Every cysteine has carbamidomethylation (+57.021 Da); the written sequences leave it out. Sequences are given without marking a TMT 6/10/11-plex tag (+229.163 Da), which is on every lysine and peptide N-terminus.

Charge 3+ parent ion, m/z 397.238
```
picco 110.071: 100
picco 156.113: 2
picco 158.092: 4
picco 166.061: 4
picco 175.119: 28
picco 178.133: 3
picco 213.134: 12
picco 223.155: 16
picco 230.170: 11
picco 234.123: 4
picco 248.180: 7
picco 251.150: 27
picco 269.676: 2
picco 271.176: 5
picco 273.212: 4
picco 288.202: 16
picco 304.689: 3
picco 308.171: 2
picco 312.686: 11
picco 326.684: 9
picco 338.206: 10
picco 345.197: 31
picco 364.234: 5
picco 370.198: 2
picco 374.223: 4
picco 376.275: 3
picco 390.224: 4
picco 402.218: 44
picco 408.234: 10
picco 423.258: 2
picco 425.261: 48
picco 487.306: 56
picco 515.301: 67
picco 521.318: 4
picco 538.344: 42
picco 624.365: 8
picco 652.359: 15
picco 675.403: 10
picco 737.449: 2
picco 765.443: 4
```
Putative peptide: N[+0.9840]GIHLHLR
Certainty: 0.99
Could also be: nothing close
Mods: deamidation on N1
Elemental formula: C50[13C]4H89N16[15N]O13
Calculated monoisotopic mass: 1188.6930 Da
Matched intensity: 93%
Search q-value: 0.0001
Residues whose order the peaks leave open: none
Marked peaks: 110.07 imm H, 158.09 y1-NH3, 175.12 y1, 213.13 y3^2+, 223.16 int. IH-CO, 230.17 intact tag, 251.15 int. IH, 269.68 y4^2+, 271.18 y2-NH3, 288.20 y2, 308.17 int. GIH, 326.68 b4^2+, 338.21 y5^2+, 345.20 b1, 364.23 int. IHL, 374.22 a2, 402.22 b2, 408.23 y3-NH3, 423.26 y7^2+, 425.26 y3, 487.31 a3, 515.30 b3, 521.32 y4-NH3, 538.34 y4, 624.37 a4, 652.36 b4, 675.40 y5, 737.45 a5, 765.44 b5

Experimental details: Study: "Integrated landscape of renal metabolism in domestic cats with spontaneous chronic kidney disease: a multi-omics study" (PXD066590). The biological material was derived from Felis catus. Recorded for this sample: material: kidney cortex. The digest was prepared with trypsin. Data acquired on Orbitrap Fusion Lumos.